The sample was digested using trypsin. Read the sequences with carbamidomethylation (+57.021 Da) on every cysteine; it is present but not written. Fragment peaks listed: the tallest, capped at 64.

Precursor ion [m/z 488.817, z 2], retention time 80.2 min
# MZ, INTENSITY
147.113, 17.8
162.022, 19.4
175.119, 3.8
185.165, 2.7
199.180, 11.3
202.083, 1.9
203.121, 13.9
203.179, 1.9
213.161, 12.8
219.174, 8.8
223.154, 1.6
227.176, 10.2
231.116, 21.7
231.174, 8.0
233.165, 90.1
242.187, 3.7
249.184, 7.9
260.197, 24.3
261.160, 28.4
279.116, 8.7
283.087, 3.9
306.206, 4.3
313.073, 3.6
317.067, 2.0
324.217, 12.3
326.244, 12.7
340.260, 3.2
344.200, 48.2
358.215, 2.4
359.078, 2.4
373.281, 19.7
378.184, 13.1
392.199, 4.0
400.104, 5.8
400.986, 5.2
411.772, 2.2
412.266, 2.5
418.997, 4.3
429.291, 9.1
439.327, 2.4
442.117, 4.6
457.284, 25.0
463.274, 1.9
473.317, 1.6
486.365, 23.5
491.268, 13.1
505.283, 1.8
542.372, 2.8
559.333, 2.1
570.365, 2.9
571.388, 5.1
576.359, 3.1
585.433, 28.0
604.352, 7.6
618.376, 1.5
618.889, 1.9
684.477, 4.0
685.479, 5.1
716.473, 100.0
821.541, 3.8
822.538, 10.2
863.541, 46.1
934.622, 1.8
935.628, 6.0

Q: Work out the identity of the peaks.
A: 147.113 = y1; 260.197 = y2; 373.281 = y3; 486.365 = y4; 585.433 = y5; 716.473 = y6; 863.541 = y7; 261.160 = b2; 392.199 = b3; 491.268 = b4; 604.352 = b5; 242.187 = y2-H2O; 233.165 = a2; 463.274 = a4; 576.359 = a5; 185.165 = internal VL-CO; 199.180 = internal LL-CO; 203.121 = internal MV-CO; 213.161 = internal VL; 227.176 = internal LL; 231.116 = internal MV; 279.116 = internal FM; 326.244 = internal VLL; 340.260 = internal LLL; 344.200 = internal MVL; 378.184 = internal FMV; 439.327 = internal VLLL; 457.284 = internal MVLL

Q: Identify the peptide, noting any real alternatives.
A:
  LFMVLLLK - 0.99

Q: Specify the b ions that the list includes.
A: b2, b3, b4 and b5.

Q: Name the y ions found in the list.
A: y1, y2, y3, y4, y5, y6 and y7.

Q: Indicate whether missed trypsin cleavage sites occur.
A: It has none.

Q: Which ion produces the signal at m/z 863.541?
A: The peak at m/z 863.541 is the ion y7, which here means the last 7 residues (FMVLLLK), charge 1+.